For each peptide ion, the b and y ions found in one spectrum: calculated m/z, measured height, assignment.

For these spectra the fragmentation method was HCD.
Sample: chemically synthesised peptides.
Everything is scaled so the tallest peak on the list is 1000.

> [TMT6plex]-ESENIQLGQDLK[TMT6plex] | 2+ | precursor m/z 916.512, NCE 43
359.213;520 [b1]
376.276;550 [y1]
446.245;270 [b2]
489.360;700 [y2]
575.287;500 [b3]
604.387;140 [y3]
689.330;1000 [b4]
732.445;40 [y4]
789.467;180 [y5]
802.414;310 [b5]
930.473;300 [b6]
1030.609;40 [y7]
1043.557;60 [b7]
1100.578;30 [b8]
1143.693;10 [y8]
1228.637;20 [b9]
1343.664;50 [b10]

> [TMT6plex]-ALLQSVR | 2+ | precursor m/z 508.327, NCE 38
175.119;1000 [y1]
274.187;70 [y2]
301.207;290 [b1]
361.219;60 [y3]
414.291;420 [b2]
489.278;80 [y4]
527.375;580 [b3]
602.362;120 [y5]
655.434;370 [b4]
715.446;230 [y6]
742.466;440 [b5]
841.534;100 [b6]

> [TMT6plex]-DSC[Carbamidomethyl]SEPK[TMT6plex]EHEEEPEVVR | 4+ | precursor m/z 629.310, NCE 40
175.119;880 [y1]
274.187;130 [y2]
300.179;120 [y5^2]
345.197;250 [b1]
373.256;260 [y3]
418.198;70 [y10^3]
432.229;160 [b2]
502.298;190 [y4]
510.254;110 [b9^3]
553.268;160 [b10^3]
592.260;280 [b3]
596.282;60 [b11^3]
599.351;1000 [y5]
631.826;440 [b7^2]
639.296;110 [b12^3]
679.292;300 [b4]
696.347;860 [b8^2]
728.394;300 [y6]
808.334;420 [b5]
853.949;120 [y12^2]
857.436;410 [y7]
986.479;280 [y8]

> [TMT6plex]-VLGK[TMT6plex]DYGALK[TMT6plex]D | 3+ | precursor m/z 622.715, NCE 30
329.239;330 [b1]
428.805;80 [b4^2]
442.323;110 [b2]
486.318;1000 [b5^2]
491.303;70 [y2]
567.850;140 [b6^2]
596.361;90 [b7^2]
604.387;110 [y3]
631.879;130 [b8^2]
675.424;50 [y4]
688.421;50 [b9^2]
712.911;180 [y9^2]
732.445;100 [y5]
769.453;300 [y10^2]
895.509;340 [y6]

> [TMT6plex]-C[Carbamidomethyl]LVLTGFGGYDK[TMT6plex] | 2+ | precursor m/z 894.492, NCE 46
376.276;320 [y1]
390.201;1000 [b1]
491.303;50 [y2]
503.285;570 [b2]
602.353;350 [b3]
654.366;20 [y3]
711.387;30 [y4]
715.437;80 [b4]
768.409;40 [y5]
816.485;20 [b5]
873.507;10 [b6]
915.477;10 [y6]
972.499;20 [y7]
1073.547;10 [y8]

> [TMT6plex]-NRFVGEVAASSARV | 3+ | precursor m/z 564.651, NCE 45
118.086;50 [y1]
250.661;380 [b2^2]
274.187;40 [y2]
324.195;40 [b3^2]
344.213;100 [b1]
345.224;60 [y3]
373.729;40 [b4^2]
432.257;90 [y4]
466.761;1000 [b6^2]
500.314;40 [b2]
516.295;590 [b7^2]
519.289;230 [y5]
551.814;730 [b8^2]
587.333;410 [b9^2]
590.326;290 [y6]
630.849;210 [b10^2]
661.363;700 [y7]
674.365;60 [b11^2]
674.870;50 [y13^2]
709.883;60 [b12^2]
760.431;170 [y8]
803.473;40 [b5]
889.474;60 [y9]
932.515;180 [b6]
946.495;250 [y10]
1031.583;40 [b7]
1045.564;50 [y11]
1102.621;50 [b8]
1192.632;60 [y12]

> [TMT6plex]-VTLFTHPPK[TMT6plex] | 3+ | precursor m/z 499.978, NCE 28
237.168;40 [y2^2]
285.694;1000 [y3^2]
329.239;20 [b1]
354.224;80 [y4^2]
376.276;140 [y1]
404.748;10 [y5^2]
430.286;10 [b2]
464.776;390 [b6^2]
473.328;350 [y2]
513.303;30 [b7^2]
543.370;50 [b3]
570.381;620 [y3]
585.348;10 [y8^2]
690.439;90 [b4]
791.486;320 [b5]
928.545;150 [b6]

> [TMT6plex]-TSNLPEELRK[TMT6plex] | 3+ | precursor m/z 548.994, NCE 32
266.692;20 [y2^2]
323.234;1000 [y3^2]
331.218;80 [b1]
376.276;320 [y1]
387.755;410 [y4^2]
418.250;40 [b2]
500.803;80 [y6^2]
532.293;280 [b3]
557.345;60 [y7^2]
614.367;30 [y8^2]
635.354;70 [b9^2]
645.377;510 [b4]
657.883;220 [y9^2]
871.472;200 [b6]
1000.515;320 [b7]
1113.599;20 [b8]

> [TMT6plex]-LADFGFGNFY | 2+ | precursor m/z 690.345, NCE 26
182.081;70 [y1]
329.150;270 [y2]
343.254;20 [b1]
414.291;30 [b2]
529.318;190 [b3]
647.282;10 [y5]
676.387;200 [b4]
733.408;890 [b5]
880.477;540 [b6]
937.498;390 [b7]
1051.541;1000 [b8]
1198.609;80 [b9]

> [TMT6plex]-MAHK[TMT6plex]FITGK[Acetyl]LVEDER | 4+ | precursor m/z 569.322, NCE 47
175.119;390 [y1]
285.157;210 [b3^2]
304.162;1000 [y2]
309.526;110 [b4^3]
358.549;20 [b5^3]
361.211;220 [b1]
419.188;100 [y3]
432.248;460 [b2]
463.786;310 [b4^2]
537.320;200 [b5^2]
548.231;160 [y4]
569.307;90 [b3]
593.862;80 [b6^2]
644.386;20 [b7^2]
647.299;180 [y5]
672.897;50 [b8^2]
760.384;110 [y6]
926.565;10 [b4]
987.511;10 [y8]
1088.558;20 [y9]
1186.717;10 [b6]

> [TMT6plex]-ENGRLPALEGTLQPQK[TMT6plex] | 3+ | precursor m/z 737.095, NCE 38
301.197;90 [y3^2]
343.693;200 [b4^2]
359.213;190 [b1]
376.276;1000 [y1]
448.761;20 [b6^2]
473.256;100 [b2]
484.280;90 [b7^2]
504.334;350 [y2]
530.277;100 [b3]
540.822;80 [b8^2]
601.387;1000 [y3]
605.343;160 [b9^2]
633.854;140 [b10^2]
684.378;150 [b11^2]
686.378;130 [b4]
729.446;50 [y4]
740.920;40 [b12^2]
799.462;40 [b5]
804.949;50 [b13^2]
853.475;20 [b14^2]
896.515;30 [b6]
967.552;50 [b7]
1080.636;20 [b8]
1209.679;80 [b9]
1367.748;40 [b11]
1480.832;30 [b12]

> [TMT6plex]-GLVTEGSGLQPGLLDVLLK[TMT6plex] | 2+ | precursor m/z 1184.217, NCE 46
287.192;820 [b1]
376.276;350 [y1]
400.276;1000 [b2]
489.360;180 [y2]
499.344;590 [b3]
600.392;270 [b4]
602.444;110 [y3]
701.512;30 [y4]
729.434;240 [b5]
786.456;190 [b6]
816.539;20 [y5]
873.488;180 [b7]
884.525;10 [y15^2]
930.509;350 [b8]
1043.593;80 [b9]
1171.652;60 [b10]
1196.782;10 [y9]

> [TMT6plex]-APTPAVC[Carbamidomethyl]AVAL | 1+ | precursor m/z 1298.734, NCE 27
301.207;270 [b1]
398.260;20 [b2]
499.308;420 [b3]
632.344;20 [y6]
667.398;280 [b5]
766.466;580 [b6]
800.433;200 [y8]
926.497;260 [b7]
997.534;430 [b8]
998.534;500 [y10]
1096.602;1000 [b9]
1167.639;630 [b10]

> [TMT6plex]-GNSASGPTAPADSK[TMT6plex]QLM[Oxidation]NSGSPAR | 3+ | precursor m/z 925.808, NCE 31
175.119;117 [y1]
287.192;50 [b1]
343.209;100 [y3]
401.235;67 [b2]
430.241;33 [y4]
487.262;50 [y5]
488.267;83 [b3]
559.304;167 [b4]
574.294;33 [y6]
646.336;167 [b5]
688.337;67 [y7]
703.357;150 [b6]
717.390;17 [y11^2]
760.906;1000 [y12^2]
818.420;67 [y13^2]
835.373;50 [y8]
850.454;150 [b14^2]
901.458;100 [b8]
902.465;283 [y15^2]
914.484;133 [b15^2]
937.983;50 [y16^2]
948.457;50 [y9]
971.026;133 [b16^2]
972.495;267 [b9]
1037.033;83 [y18^2]
1044.543;50 [b17^2]
1065.544;83 [y19^2]
1069.548;33 [b10]
1076.515;50 [y10]
1101.565;50 [b18^2]
1109.060;117 [y20^2]
1144.579;67 [y21^2]
1145.081;83 [b19^2]
1173.592;50 [b20^2]
1217.108;133 [b21^2]
1245.116;33 [y23^2]
1255.612;617 [b12]
1301.153;100 [b23^2]
1520.805;17 [y12]
1803.922;33 [y15]